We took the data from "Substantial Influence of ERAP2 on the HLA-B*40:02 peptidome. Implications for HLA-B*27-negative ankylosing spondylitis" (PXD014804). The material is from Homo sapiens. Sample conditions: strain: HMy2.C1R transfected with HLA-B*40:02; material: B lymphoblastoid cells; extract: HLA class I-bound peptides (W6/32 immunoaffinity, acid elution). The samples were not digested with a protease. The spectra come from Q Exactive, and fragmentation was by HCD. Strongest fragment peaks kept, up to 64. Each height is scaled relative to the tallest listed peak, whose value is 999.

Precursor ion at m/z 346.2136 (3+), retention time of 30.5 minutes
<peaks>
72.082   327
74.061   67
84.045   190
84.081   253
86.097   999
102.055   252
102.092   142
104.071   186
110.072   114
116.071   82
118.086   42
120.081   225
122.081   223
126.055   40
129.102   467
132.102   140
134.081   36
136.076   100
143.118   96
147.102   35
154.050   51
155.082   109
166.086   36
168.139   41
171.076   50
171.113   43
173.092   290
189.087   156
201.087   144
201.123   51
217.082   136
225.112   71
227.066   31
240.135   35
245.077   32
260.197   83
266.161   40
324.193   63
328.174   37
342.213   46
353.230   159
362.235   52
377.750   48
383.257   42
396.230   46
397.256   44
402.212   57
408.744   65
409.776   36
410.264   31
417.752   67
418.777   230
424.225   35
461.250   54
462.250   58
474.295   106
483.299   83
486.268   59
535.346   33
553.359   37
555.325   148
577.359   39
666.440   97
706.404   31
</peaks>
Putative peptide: AEAVLRHKL - almost certain, 99%
PTMs: none
Chemical formula: C46H81N15O12
Precursor mass error: +0.1 ppm
Bonds covered: 8 of 8
Protein: GDH/6PGL endoplasmic bifunctional protein (H6PD, O95479)
Position in protein: 286-294
Taxon: Homo sapiens
Measured neutral mass: 1035.619 Da
Order taken from the database: none
Peak annotations: 72.082 is imm V | 84.045 is imm E-H2O | 84.081 is imm K-NH3 | 86.097 is imm L/I | 102.055 is imm E | 110.072 is imm H | 132.102 is y1 | 173.092 is a2 | 201.087 is b2 | 260.197 is y2 | 383.257 is y6(2+) | 397.256 is y3 | 410.264 is y7-NH3(2+) | 418.777 is y7(2+) | 474.295 is y8-H2O(2+) | 483.299 is y8(2+) | 535.346 is y4-H2O | 553.359 is y4 | 666.440 is y5